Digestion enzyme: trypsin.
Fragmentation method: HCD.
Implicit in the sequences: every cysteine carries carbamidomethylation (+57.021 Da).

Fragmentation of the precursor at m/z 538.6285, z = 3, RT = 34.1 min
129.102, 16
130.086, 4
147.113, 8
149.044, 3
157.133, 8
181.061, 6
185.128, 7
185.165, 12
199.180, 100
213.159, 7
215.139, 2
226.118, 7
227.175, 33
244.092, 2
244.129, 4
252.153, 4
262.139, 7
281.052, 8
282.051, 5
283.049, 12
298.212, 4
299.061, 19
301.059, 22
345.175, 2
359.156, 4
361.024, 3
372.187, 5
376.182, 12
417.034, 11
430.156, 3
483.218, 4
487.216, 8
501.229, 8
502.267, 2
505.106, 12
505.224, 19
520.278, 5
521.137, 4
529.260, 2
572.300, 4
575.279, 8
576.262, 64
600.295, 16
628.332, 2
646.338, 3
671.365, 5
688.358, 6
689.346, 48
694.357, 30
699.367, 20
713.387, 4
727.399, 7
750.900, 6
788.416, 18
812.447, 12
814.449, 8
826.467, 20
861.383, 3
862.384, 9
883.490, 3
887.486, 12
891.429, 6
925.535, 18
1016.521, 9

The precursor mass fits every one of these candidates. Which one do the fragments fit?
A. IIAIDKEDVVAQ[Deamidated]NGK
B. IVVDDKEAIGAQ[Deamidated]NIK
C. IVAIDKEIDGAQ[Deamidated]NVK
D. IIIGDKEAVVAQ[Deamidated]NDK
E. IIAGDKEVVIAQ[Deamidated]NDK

E - IIAGDKEVVIAQ[Deamidated]NDK. The counts of b and y ions that match are 5 for A, 3 for B, 3 for C, 8 for D and 17 for E.

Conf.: 95%
Ion assignments:
y1: 147.113
y2: 262.139
y3: 376.182
y4: 505.224
y5: 576.262
y6: 689.346
y6²⁺: 345.175
y7: 788.416
y8: 887.486
y9: 1016.521
y13²⁺: 694.357
y14²⁺: 750.900
b2: 227.175
b3: 298.212
b7: 727.399
b8: 826.467
b9: 925.535
y1-H2O: 129.102
y1-NH3: 130.086
y2-H2O: 244.129
y3-NH3: 359.156
y4-H2O: 487.216
a2: 199.180
IA-CO internal: 157.133
IA internal: 185.128
VI-CO internal: 185.165
VI internal: 213.159
Q[Deamidated]N internal: 244.092
AGDK internal: 372.187
AQ[Deamidated]ND internal: 430.156